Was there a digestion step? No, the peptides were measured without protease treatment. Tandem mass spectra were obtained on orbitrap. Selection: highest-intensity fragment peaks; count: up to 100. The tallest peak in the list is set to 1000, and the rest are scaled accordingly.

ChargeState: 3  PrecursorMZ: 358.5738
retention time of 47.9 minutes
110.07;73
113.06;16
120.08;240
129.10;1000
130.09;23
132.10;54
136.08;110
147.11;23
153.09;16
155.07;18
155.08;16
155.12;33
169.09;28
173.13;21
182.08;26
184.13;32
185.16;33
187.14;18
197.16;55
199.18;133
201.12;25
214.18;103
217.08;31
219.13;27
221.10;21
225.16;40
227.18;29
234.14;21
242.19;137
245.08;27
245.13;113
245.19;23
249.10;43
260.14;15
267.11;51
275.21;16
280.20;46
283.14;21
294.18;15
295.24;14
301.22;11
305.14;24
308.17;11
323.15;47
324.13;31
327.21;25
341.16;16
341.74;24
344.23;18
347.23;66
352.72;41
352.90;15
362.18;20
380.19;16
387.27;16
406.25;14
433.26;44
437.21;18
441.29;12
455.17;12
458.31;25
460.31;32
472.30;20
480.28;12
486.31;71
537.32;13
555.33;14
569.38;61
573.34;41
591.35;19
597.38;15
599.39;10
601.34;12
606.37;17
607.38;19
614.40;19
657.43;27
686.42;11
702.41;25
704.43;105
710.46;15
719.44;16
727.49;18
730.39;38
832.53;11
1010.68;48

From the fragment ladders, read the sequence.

The precursor at m/z 358.5738 with charge 3+ has a neutral mass of 1072.700 Da.

The y-ion series, read from the C-terminus, with a start of 19.018 (water plus a proton):
y1 132.10: +113.08 = L/I
y2 219.13: +87.03 = S
y3 347.23: +128.10 = K
y4 460.31: +113.08 = L/I
y5 607.38: +147.07 = F
y6 704.43: +97.05 = P
y7 832.53: +128.10 = K
From the final y ion to the full peptide (MH+): 241.18 = a gap that could be K + L/I

b ions, from the N-terminus, starting at a proton (1.007):
b2 242.19: +241.18 = a gap that could be K + L/I
b 614.40: +372.21 = an unassigned stretch
b 727.49: +113.09 = L/I
Remainder from the last b ion to MH+ minus water: 328.21 = an unassigned stretch

Combined: [241.18]KPFLKSL. These steps give only the mass of each gap. L = Leu or Ile.

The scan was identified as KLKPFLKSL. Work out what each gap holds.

KL accounts for the 241.18 gap (calc. 241.179).
Its calculated mass is 1072.701 Da, and the precursor gives 1072.700.

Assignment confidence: very high, 99%
What each peak is: 120.08 (F immonium); 132.10 (y1); 201.12 (y2-H2O); 219.13 (y2); 225.16 (b2-NH3); 242.19 (b2); 347.23 (y3); 352.72 (y6++); 352.90 (parent-NH3+++); 460.31 (y4); 486.31 (LKPF internal); 573.34 (PFLKS internal); 597.38 (b5-NH3); 607.38 (y5); 614.40 (b5); 686.42 (y6-H2O); 704.43 (y6); 710.46 (b6-NH3); 727.49 (b6); 832.53 (y7)